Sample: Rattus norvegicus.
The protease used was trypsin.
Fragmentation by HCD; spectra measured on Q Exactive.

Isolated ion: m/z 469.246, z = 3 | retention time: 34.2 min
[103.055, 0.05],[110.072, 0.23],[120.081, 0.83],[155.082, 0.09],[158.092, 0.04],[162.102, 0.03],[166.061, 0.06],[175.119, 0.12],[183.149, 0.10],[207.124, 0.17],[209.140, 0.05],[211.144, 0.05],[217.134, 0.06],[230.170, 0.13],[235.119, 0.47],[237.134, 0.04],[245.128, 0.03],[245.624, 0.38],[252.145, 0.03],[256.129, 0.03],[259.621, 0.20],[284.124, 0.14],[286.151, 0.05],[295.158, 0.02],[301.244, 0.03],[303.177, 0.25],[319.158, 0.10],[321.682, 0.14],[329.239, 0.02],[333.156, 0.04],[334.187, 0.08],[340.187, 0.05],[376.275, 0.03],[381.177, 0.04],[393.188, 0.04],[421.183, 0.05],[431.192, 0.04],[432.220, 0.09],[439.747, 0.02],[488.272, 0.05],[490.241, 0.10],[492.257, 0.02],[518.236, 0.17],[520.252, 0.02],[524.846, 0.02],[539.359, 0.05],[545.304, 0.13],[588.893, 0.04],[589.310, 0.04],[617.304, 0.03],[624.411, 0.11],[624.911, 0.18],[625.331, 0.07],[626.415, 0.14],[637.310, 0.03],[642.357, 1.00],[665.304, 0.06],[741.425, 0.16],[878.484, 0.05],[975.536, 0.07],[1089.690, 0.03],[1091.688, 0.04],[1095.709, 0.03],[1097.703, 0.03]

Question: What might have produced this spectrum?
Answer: FPGEPHVPLEQR
How sure: firm
Also possible: n/a

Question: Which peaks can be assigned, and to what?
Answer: imm(H) at 110.072, imm(F) at 120.081, PG internal at 155.082, y1-NH3 at 158.092, y1 at 175.119, PL-CO internal at 183.149, PH-CO internal at 207.124, HV-CO internal at 209.140, PL internal at 211.144, a2 at 217.134, PH internal at 235.119, HV internal at 237.134, b2 at 245.128, PGE internal at 284.124, y2-NH3 at 286.151, y2 at 303.177, y5^2 at 321.682, b6^2 at 333.156, PHV internal at 334.187, PLE internal at 340.187, PGEP internal at 381.177, GEPH internal at 421.183, b4 at 431.192, y3 at 432.220, y7^2 at 439.747, y8^2 at 488.272, PGEPH internal at 518.236, y4 at 545.304, PGEPHV internal at 617.304, y5-NH3 at 625.331, a6 at 637.310, y5 at 642.357, b6 at 665.304, y6 at 741.425, y7 at 878.484, y8 at 975.536